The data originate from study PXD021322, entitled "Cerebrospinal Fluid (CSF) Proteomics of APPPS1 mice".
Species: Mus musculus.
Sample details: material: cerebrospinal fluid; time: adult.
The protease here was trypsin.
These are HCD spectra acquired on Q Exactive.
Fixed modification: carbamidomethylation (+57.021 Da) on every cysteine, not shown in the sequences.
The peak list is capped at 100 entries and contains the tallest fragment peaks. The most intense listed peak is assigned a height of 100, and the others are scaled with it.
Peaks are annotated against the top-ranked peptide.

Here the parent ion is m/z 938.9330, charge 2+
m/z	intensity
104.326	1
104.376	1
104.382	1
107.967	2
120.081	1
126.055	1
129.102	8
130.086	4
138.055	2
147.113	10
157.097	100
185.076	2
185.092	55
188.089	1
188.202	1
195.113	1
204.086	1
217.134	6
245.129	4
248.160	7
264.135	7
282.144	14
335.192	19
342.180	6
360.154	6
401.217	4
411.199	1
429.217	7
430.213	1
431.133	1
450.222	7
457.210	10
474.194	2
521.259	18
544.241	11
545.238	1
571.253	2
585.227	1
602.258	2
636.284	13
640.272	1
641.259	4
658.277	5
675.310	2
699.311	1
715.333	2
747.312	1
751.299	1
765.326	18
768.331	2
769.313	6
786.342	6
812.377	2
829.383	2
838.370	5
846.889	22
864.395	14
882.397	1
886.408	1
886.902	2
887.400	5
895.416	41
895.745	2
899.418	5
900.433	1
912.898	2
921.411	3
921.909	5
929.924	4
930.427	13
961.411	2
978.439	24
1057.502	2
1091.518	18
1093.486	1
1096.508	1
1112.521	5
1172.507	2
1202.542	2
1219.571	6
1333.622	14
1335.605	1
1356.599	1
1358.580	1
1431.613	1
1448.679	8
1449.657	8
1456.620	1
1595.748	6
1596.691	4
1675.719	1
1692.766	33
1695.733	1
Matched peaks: y1 +K (147.113) | y2 +T (248.160) | y3 +S (335.192) | y4 +D (450.222) | y5 +A (521.259) | y6 +D (636.284) | y7 +E (765.326) | y8 +V (864.395) | y9 +N (978.439) | y10 +L (1091.518) | y11 +Q (1219.571) | y12 +N (1333.622) | y15 +PFD (1692.766) | y15++ (846.889) | y16++ +P (895.416) | b2 +SP (185.092) | b3 +P (282.144) | b4 +F (429.217) | b5 +D (544.241) | b6 +N (658.277) | b7 +Q (786.342) | b8 +L (899.418) | b12 (1356.599) | y1-H2O (129.102) | y1-NH3 (130.086) | y7-H2O (747.312) | y9-NH3 (961.411) | y11-NH3 (1202.542) | y13-NH3 (1431.613) | y15-NH3++ (838.370) | y16-H2O++ (886.408) | y16-NH3++ (886.902) | b3-H2O (264.135) | b4-H2O (411.199) | b6-H2O (640.272) | b6-NH3 (641.259) | b7-H2O (768.331) | b7-NH3 (769.313) | b8-NH3 (882.397) | a2 (157.097) | a4 (401.217) | precursor-H2O++ (929.924) | precursor-NH3++ (930.427) | int(PP) (195.113) | int(PF-CO) (217.134) | int(PF) (245.129) | int(PPF) (342.180) | int(PFD) (360.154) | int(PPFD) (457.210) | int(PPFDN) (571.253) | int(PFDNQ) (602.258) | int(PPFDNQ) (699.311) | imm F (120.081)
Suggested sequence: SPPFDNQLNVEDADSTK, probability 99%
Modifications: none | Monoisotopic mass: 1875.8487 Da | Error: +1.5 ppm | Matched intensity: 86% | Cleavages seen: 16 of 16 | Protein: Secretogranin-3 (Scg3, P47867) | Protein positions: 99-115 | Neutral mass: 1875.851 Da